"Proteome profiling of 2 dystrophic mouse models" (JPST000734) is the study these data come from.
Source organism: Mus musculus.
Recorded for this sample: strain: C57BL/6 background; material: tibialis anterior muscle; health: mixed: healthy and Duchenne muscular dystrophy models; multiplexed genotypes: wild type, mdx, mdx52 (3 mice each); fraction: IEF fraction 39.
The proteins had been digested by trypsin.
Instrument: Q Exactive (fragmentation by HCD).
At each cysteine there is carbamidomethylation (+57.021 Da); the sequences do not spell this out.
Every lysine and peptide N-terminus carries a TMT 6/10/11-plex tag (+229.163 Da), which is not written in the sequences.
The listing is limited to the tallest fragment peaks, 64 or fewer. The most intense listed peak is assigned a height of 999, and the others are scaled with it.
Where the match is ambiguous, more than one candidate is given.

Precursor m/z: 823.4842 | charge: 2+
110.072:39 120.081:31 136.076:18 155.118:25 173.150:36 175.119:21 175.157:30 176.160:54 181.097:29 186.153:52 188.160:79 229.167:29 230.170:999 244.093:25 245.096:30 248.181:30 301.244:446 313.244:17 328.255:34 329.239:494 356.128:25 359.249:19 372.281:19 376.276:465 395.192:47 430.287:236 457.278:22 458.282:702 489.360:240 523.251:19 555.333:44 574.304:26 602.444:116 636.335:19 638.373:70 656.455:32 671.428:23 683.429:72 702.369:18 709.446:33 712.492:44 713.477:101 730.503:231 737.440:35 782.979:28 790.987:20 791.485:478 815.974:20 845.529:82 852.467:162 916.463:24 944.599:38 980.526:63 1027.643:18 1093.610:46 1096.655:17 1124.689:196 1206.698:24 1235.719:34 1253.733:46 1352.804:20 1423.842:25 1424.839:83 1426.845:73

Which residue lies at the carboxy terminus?
Lysine (K).

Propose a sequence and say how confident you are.
VEPM[+15.9949]VDQLLK (almost certain)

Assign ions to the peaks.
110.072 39 n/a
120.081 31 n/a
136.076 18 n/a
155.118 25 n/a
173.150 36 n/a
175.119 21 n/a
175.157 30 n/a
176.160 54 n/a
181.097 29 n/a
186.153 52 n/a
188.160 79 n/a
229.167 29 n/a
230.170 999 intact tag
244.093 25 internal DQ
245.096 30 internal PM[+15.9949]
248.181 30 n/a
301.244 446 a1
313.244 17 n/a
328.255 34 n/a
329.239 494 b1
356.128 25 n/a
359.249 19 y1-NH3
372.281 19 n/a
376.276 465 y1
395.192 47 n/a
430.287 236 a2
457.278 22 n/a
458.282 702 b2
489.360 240 y2
523.251 19 n/a
555.333 44 b3
574.304 26 n/a
602.444 116 y3
636.335 19 n/a
638.373 70 b4-CH4SO
656.455 32 n/a
671.428 23 n/a
683.429 72 n/a
702.369 18 b4
709.446 33 n/a
712.492 44 y4-H2O
713.477 101 y4-NH3
730.503 231 y4
737.440 35 b5-CH4SO
782.979 28 n/a
790.987 20 n/a
791.485 478 p-CH4SO(2+)
815.974 20 n/a
845.529 82 y5
852.467 162 b6-CH4SO
916.463 24 b6
944.599 38 y6
980.526 63 b7-CH4SO
1027.643 18 n/a
1093.610 46 b8-CH4SO
1096.655 17 n/a
1124.689 196 y8-CH4SO
1206.698 24 b9-CH4SO
1235.719 34 n/a
1253.733 46 y9-CH4SO
1352.804 20 n/a
1423.842 25 n/a
1424.839 83 n/a
1426.845 73 n/a

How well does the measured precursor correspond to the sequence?
The theoretical value, m/z 823.4836, yields a relative error of +0.7 ppm.

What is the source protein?
Isoleucine--tRNA ligase, cytoplasmic (Iars1, Q8BU30), residues 419 to 428.

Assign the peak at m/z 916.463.
Assignment for m/z 916.463: b6, i.e. the first 6 residues (VEPMVD), charge 1+.